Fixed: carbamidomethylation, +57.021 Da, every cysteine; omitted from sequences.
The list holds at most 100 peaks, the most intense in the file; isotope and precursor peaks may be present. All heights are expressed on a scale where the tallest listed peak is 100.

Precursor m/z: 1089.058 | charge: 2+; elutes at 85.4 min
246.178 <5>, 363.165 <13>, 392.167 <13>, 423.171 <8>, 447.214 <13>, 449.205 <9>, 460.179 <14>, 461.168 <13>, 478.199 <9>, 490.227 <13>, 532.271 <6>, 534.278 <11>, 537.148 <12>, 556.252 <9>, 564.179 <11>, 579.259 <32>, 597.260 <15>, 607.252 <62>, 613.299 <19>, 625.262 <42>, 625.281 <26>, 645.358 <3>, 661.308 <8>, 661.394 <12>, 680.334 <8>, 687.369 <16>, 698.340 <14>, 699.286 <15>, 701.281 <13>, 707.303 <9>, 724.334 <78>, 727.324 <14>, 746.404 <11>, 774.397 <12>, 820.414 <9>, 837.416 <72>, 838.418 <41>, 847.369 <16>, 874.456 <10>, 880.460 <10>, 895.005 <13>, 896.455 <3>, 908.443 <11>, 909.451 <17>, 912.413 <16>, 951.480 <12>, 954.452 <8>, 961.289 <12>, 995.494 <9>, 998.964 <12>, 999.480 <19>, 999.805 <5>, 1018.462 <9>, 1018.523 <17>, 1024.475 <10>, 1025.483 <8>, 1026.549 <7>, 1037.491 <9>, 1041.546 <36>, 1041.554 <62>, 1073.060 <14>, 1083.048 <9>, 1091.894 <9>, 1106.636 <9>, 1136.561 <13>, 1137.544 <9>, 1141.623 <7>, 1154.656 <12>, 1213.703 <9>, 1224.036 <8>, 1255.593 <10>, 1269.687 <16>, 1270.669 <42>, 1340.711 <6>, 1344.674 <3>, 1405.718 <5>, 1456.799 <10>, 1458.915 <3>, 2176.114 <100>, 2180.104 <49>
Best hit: DFQSFVIADIPGIIEGAAEGK
Assignment confidence: very high
Lower-ranked matches: none found
Mods: none | Elemental formula: C99H153N23O32 | Explained intensity: 37% | Backbone bonds with an ion: 10 of 20 | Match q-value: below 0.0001
Peak labels:
mz,ion
724.334,b(6)
837.416,b(7)
607.252,b(5)-H2O
1041.554,y(11)
625.262,b(5)
838.418,b(7) iso1
1269.687,y(13)
460.179,b(4)-H2O
1136.561,b(10)
363.165,a(3)
461.168,b(4)-NH3
774.397,y(8)
1154.656,y(12)
908.443,b(8)
880.460,a(8)
478.199,b(4)
707.303,b(6)-NH3
661.308,y(7)
532.271,y(6)
1340.711,y(14)

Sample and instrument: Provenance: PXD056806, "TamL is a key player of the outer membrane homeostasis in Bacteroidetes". Species sampled: Flavobacterium johnsoniae. Conditions of this sample: medium: CYE medium. The digest was prepared with trypsin. Instrument: timsTOF Pro.